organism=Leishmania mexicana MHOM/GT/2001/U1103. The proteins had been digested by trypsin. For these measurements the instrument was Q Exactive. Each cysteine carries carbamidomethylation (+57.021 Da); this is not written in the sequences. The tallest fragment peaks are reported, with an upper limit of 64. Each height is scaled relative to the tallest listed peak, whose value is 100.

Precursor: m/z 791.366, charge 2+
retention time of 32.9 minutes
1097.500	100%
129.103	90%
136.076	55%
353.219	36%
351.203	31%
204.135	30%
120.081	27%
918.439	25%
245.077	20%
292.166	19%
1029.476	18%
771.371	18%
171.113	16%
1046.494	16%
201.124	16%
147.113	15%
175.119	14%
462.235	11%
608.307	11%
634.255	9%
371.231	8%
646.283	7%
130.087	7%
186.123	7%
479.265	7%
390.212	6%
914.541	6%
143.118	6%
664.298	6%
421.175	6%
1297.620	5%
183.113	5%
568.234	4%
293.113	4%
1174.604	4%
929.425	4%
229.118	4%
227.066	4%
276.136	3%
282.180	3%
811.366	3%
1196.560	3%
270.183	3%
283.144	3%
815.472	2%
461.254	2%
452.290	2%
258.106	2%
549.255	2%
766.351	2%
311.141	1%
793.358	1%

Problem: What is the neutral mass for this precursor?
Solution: Neutral mass = 2 × (m/z − 1.00728) = 1580.717 Da.

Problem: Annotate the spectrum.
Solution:
147.11: y1
204.14: y2
351.20: y3
479.27: y4
608.31: y5
771.37: y6
918.44: y7
1046.49: y8
1174.60: y9
245.08: b2
664.30: b5
811.37: b6
129.10: y1-H2O
130.09: y1-NH3
186.12: y2-H2O
461.25: y4-H2O
462.24: y4-NH3
1029.48: y8-NH3
227.07: b2-H2O
646.28: b5-H2O
793.36: b6-H2O
276.14: int QF
283.14: int FY-CO
292.17: int YK
293.11: int YE
311.14: int FY
421.18: int YEQ
120.08: imm. F
136.08: imm. Y

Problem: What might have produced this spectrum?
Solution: EDYKQFYEQFGK
Estimated confidence: confident

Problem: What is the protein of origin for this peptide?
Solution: Heat shock protein 83-1 (LMXM_32_0312, E9B3L2), residues 404 to 415.